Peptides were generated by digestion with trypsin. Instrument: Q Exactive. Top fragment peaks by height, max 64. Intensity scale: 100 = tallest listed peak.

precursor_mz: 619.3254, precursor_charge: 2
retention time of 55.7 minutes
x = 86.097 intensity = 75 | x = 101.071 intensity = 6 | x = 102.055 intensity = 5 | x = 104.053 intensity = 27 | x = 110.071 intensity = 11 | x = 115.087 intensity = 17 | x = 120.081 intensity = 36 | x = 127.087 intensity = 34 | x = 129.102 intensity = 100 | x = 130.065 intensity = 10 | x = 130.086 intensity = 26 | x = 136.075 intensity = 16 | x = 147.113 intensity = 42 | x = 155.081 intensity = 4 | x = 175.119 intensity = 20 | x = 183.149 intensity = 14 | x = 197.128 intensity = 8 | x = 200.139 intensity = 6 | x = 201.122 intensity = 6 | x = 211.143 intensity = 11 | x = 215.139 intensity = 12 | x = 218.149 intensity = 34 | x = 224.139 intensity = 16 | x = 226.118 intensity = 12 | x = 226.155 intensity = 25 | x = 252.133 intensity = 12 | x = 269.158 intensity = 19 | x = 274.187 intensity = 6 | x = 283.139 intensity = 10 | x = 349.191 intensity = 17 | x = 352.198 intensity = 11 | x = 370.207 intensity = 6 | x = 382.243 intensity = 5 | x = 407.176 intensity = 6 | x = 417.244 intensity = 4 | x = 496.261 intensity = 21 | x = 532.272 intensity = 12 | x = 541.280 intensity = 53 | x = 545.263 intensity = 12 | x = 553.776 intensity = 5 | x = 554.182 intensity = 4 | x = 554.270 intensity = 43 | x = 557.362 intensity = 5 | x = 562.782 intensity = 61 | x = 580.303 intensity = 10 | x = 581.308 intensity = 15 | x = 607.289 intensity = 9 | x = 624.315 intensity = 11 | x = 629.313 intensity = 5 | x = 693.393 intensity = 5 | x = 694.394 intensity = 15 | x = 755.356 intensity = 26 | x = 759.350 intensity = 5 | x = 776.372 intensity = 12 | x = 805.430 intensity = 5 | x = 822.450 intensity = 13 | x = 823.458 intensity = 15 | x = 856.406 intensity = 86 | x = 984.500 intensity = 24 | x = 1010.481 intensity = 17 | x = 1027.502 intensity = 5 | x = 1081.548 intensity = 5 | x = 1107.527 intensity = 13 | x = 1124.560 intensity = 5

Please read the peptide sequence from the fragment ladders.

Precursor m/z 619.3254 at 2+ works out to 1236.636 Da neutral mass.

Reading from the C-terminal end, the y series starts at water plus a proton (19.018):
y1 147.113: +128.095 = K
y2 218.149: +71.036 = A
y3 349.191: +131.042 = M
y4 496.261: +147.070 = F
y5 624.315: +128.054 = Q
y6 755.356: +131.041 = M
y7 856.406: +101.050 = T
y8 1027.502: +171.096 = K(+43.01)
y9 1124.560: +97.058 = P
How far from the last y ion to MH+? 113.08 = L/I

b series, read from the N-terminus, beginning at a proton (1.007):
b2 211.143: +210.136 = a mass that would fit L/I + P
b3 382.243: +171.100 = K(+43.01)

The match is the peptide IPK[Carbamyl]TMQFMAK. Its calculated mass is 1236.636 Da. Note that the steps do not separate L from I.

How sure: fairly confident
Fragment annotation:
  147.113 y1
  218.149 y2
  349.191 y3
  496.261 y4
  624.315 y5
  755.356 y6
  856.406 y7
  1027.502 y8
  1124.560 y9
  562.782 y9²⁺
  211.143 b2
  382.243 b3
  129.102 y1-H2O
  130.086 y1-NH3
  200.139 y2-H2O
  201.122 y2-NH3
  607.289 y5-NH3
  1010.481 y8-NH3
  1107.527 y9-NH3
  553.776 y9-H2O²⁺
  554.270 y9-NH3²⁺
  183.149 a2
  269.158 int(PK[Carbamyl])
  352.198 int(PK[Carbamyl]T-H2O)
  370.207 int(PK[Carbamyl]T)
  407.176 int(MQF)
  776.372 int(PK[Carbamyl]TMQF)
  86.097 imm(L/I)
  101.071 imm(Q)
  104.053 imm(M)
  120.081 imm(F)